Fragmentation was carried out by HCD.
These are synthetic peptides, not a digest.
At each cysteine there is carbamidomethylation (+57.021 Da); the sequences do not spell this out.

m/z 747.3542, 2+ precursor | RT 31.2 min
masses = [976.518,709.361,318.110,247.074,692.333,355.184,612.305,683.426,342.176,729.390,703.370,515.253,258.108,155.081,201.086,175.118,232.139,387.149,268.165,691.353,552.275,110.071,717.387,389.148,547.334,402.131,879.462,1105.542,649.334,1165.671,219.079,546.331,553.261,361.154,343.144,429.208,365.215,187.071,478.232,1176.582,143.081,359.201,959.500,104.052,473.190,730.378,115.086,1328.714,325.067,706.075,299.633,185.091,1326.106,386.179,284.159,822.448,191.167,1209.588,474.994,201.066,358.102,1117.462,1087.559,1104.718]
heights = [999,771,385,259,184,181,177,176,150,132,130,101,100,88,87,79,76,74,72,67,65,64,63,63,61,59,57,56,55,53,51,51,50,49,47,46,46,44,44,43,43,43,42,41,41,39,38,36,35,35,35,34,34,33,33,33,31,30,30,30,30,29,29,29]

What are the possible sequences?
MDAAEPGLPPGPEGR
Probability: 99%

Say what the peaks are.
mz,ion
175.118,y(1) +R
232.139,y(2) +G
515.253,y(5) +GPE
612.305,y(6) +P
709.361,y(7) +P
355.184,y(7)^2
822.448,y(8) +L
879.462,y(9) +G
976.518,y(10) +P
247.074,b(2) +MD
318.110,b(3) +A
389.148,b(4) +A
691.353,y(7)-18
692.333,y(7)-17
959.500,y(10)-17
219.079,a(2)
361.154,a(4)
115.086,int(AA-28)
143.081,int(AA)
155.081,int(PG)
187.071,int(DA)
201.086,int(AE)
258.108,int(DAA)
268.165,int(PGL)
365.215,int(PGLP)
387.149,int(DAAE)
104.052,imm(M)

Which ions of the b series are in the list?
b2, b3 and b4.

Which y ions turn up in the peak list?
y1, y2, y5, y6, y7, y8, y9 and y10.

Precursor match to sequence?
The calculated m/z comes out at 747.3563, for an error of -2.8 ppm.